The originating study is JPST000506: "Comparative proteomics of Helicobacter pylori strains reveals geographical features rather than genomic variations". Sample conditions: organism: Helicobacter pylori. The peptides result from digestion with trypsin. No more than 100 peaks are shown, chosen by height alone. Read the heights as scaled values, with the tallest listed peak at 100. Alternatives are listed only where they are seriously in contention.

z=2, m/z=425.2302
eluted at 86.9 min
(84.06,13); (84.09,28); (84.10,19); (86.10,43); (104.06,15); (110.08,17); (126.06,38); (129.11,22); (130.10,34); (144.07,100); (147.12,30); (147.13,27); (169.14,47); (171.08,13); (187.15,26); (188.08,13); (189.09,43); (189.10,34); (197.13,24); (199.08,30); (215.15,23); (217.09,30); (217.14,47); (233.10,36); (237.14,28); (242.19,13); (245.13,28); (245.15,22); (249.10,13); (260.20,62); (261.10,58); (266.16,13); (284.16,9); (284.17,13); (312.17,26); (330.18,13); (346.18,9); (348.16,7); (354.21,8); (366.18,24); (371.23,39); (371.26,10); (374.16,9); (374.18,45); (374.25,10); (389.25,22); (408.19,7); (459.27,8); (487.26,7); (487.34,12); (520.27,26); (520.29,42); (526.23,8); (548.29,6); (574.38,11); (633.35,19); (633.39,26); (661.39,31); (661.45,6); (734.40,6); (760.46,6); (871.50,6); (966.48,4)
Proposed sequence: DTLMEIK (almost certain)
Monoisotopic mass: 848.4314 Da; Precursor error: +17.0 ppm; Share of listed intensity explained: 29%; Bonds covered: 6 of 6; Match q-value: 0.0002
Peak labels: 260.20 (y2); 374.18 (internal-LME); 189.09 (a2); 520.29 (y4); 371.23 (y3-H2O); 217.09 (b2); 147.12 (y1); 199.08 (b2-H2O); 312.17 (b3-H2O); 389.25 (y3); 633.35 (y5); 242.19 (y2-H2O); 330.18 (b3); 734.40 (y6)